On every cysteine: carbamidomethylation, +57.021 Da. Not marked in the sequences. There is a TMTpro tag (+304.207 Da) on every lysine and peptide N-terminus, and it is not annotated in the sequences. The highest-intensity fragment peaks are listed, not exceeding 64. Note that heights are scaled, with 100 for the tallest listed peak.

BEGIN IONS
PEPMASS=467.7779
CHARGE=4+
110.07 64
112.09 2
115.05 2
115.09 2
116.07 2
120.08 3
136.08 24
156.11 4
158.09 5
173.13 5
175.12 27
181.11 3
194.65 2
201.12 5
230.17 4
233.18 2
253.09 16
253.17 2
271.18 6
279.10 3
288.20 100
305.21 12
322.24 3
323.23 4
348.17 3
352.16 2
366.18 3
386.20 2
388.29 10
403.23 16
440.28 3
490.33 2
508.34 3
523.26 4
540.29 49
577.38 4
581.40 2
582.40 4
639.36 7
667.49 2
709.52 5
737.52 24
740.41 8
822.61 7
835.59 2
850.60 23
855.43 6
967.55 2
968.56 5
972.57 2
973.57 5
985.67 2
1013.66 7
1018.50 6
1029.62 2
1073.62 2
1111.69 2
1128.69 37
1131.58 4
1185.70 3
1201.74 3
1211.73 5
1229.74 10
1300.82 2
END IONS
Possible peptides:
- KIYDTVHDIR (0.99)
Modified residues: only the fixed ones
Mass error: +0.7 ppm
Matched intensity: 85%
Bond coverage: 9 of 9
From protein: Catenin alpha-3-like (LOC103057501, A0A9F2KWL9)
Organism: Python bivittatus
Fragment ions: immonium H at 110.07; immonium R-NH3 at 112.09; immonium Y at 136.08; y1-NH3 at 158.09; internal-TV-CO at 173.13; y1 at 175.12; internal-TV at 201.12; internal-HD at 253.09; y2-NH3 at 271.18; internal-YD at 279.10; y2 at 288.20; intact tag at 305.21; internal-VHD at 352.16; internal-HDI at 366.18; y3-NH3 at 386.20; y3 at 403.23; y4-NH3 at 523.26; y4 at 540.29; y5 at 639.36; a1 at 709.52; b1 at 737.52; y6 at 740.41; a2 at 822.61; b2 at 850.60; y7 at 855.43; a3 at 985.67; b3 at 1013.66; y8 at 1018.50; b4 at 1128.69; y9 at 1131.58; a5 at 1201.74; b5-H2O at 1211.73; b5 at 1229.74

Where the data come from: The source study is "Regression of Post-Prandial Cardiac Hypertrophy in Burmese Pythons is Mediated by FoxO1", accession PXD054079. The sample was taken from Python bivittatus. Experimental condition: material: heart ventricle tissue; mixed: pooled feeding timepoints (TMT multiplex). Protease for the digest: trypsin. The data come from Q Exactive HF-X. The peak lists were processed by MaxQuant, which moves fragments of known charge to their 1+ m/z.